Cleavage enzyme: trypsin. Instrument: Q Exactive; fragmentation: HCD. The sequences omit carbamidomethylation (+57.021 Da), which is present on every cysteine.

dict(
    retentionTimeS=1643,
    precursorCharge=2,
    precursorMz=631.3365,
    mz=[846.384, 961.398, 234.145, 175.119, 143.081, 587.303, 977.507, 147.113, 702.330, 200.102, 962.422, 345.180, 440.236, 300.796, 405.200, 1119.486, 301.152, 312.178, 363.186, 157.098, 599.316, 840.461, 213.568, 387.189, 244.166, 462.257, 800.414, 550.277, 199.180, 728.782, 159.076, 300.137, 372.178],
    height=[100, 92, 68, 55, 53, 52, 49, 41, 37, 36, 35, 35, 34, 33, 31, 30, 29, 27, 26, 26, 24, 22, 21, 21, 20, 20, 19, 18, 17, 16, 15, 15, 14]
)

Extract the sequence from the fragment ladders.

Taking the precursor at m/z 631.3365 with its charge of 2+, we get a neutral mass of 1260.658 Da.

Reading from the C-terminal end, the y series starts at water plus a proton (19.018):
y1 147.113: +128.095 = K
y2 234.145: +87.032 = S
y3 363.186: +129.041 = E
y4 462.257: +99.071 = V
y5 599.316: +137.059 = H
y7 840.461: +241.145 = a mass that would fit L/I + Q
y8 977.507: +137.046 = H
How far from the last y ion to MH+? 284.16 = a mass that would fit Q + R

b ions in order from the N-terminus, measured from a proton (1.007):
b(n) 157.098: +156.091 = a mass that would fit R, or G + V
b(n) 550.277: +393.179 = an unassigned stretch
b(n) 800.414: +250.137 = a mass that would fit H + L/I

Given the precursor mass, the b ion at 157.098 and the y ion at 977.507 break bonds that are 128.07 apart: Q
Given the precursor mass, the b ion at 550.277 and the y ion at 840.461 break bonds that are 128.07 apart: Q
Given the precursor mass, the b ion at 550.277 and the y ion at 599.316 break bonds that are 113.08 apart: L/I

From these steps alone: {156.091}QHQLHVESK. L is written for L/I.

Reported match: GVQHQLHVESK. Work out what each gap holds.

GV weighs 156.090, for the gap of 156.091.
The peptide's calculated mass is 1260.657 Da.

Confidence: confident, 99%
Ion assignments:
- 147.113: y1
- 157.098: b2
- 234.145: y2
- 345.180: y3-H2O
- 363.186: y3
- 462.257: y4
- 550.277: b5
- 599.316: y5
- 800.414: b7
- 840.461: y7
- 977.507: y8
Looks chimeric with: AAGTDGSDFQHR (2+, m/z 631.28): b2 143.081, y1 175.119, b3 200.102, b4 301.152, y2 312.178, y3 440.236, y4 587.303, y5 702.330, y7 846.384, y10 1119.486